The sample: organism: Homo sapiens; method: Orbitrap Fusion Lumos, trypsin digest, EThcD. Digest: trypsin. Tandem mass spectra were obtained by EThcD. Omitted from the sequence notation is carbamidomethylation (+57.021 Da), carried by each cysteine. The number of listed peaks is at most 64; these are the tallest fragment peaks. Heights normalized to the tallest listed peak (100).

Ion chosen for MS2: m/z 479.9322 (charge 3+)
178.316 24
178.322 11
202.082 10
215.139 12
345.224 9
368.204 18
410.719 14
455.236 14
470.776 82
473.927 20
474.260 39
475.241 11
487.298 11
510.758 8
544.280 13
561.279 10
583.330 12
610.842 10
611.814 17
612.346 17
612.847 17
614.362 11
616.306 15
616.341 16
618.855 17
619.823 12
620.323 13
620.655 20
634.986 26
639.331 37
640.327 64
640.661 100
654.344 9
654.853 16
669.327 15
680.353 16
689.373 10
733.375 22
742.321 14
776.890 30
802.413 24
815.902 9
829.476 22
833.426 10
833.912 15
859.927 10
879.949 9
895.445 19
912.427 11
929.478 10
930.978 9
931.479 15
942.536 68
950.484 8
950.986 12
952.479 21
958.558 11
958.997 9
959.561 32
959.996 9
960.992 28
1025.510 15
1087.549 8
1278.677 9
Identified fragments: 618.86: y13^2 | 610.84: z13^2 | 202.08: b2 +SN | 742.32: c8 | 912.43: c10 +LG | 1025.51: c11 +L | 654.85: c14^2 +AIV | 473.93: precursor-18^3 | 474.26: precursor-17^3
Proposed sequence: SNSGANHGLGLAIVK (90%)
Calculated monoisotopic mass: 1436.7736 Da; Mass error: +0.8 ppm; Share of listed intensity explained: 12%; Bond coverage: 5 of 14; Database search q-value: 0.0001; Observed mass: 1436.775 Da; Stretches of unproven order: S1-N2, S3-G8, L9-G10, A12-V14